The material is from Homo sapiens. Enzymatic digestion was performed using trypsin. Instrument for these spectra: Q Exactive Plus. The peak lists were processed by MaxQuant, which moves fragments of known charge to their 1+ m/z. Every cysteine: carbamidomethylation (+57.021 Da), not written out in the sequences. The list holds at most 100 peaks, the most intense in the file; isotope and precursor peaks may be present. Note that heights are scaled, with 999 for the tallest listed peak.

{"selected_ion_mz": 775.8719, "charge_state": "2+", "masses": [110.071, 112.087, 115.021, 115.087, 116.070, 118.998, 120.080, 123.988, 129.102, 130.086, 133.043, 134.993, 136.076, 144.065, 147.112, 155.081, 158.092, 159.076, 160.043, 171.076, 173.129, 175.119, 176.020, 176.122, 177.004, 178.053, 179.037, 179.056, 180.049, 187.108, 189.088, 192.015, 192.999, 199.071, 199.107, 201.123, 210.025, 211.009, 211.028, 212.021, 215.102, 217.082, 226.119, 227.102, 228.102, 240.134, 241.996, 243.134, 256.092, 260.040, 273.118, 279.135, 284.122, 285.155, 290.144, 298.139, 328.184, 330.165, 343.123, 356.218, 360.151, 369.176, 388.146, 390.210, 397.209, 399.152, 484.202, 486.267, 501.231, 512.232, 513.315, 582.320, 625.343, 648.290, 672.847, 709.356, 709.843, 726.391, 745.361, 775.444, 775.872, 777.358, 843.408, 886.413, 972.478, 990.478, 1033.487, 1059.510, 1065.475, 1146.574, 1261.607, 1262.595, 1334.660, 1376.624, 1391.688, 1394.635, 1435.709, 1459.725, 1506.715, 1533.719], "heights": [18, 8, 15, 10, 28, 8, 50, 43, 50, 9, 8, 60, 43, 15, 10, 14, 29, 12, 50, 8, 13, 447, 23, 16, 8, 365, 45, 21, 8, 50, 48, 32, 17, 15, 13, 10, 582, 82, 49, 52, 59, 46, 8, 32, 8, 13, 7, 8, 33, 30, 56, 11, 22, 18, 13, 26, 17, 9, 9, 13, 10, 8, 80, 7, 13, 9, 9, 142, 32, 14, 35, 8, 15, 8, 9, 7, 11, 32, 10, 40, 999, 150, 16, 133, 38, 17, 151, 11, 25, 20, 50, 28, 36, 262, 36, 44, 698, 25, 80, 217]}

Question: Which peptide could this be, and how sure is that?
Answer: DTGNLFCTRPVDR
Match confidence: secure, 99%

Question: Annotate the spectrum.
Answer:
* 112.087 = Imm-R-NH3
* 120.080 = Imm-F
* 133.043 = Imm-C(cam)
* 158.092 = y_1-NH3
* 159.076 = internal-TG
* 175.119 = y_1
* 176.122 = y_1 M+1
* 187.108 = internal-VD-CO
* 189.088 = a_2
* 199.071 = b_2-H2O
* 215.102 = internal-VD
* 217.082 = b_2
* 256.092 = b_3-H2O
* 273.118 = y_2-NH3
* 285.155 = internal-GNL
* 290.144 = y_2
* 360.151 = a_4
* 388.146 = b_4
* 484.202 = b_5-NH3
* 486.267 = y_4
* 501.231 = b_5
* 625.343 = y_5-NH3
* 709.356 = y_12-H2O 2+
* 709.843 = y_12-NH3 2+
* 726.391 = y_6-NH3
* 775.872 = p 2+
* 886.413 = y_7-NH3
* 1033.487 = y_8-NH3
* 1065.475 = b_9
* 1146.574 = y_9-NH3
* 1261.607 = b_11
* 1334.660 = y_11
* 1376.624 = b_12
* 1435.709 = y_12

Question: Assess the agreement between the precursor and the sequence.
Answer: The m/z calculates to 775.8726, so the error is -1.0 ppm.

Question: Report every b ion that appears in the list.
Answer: b2, b4, b5, b9, b11 and b12.

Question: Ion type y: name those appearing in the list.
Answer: y1, y2, y4, y11 and y12.

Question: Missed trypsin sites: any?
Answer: Missed cleavages: none.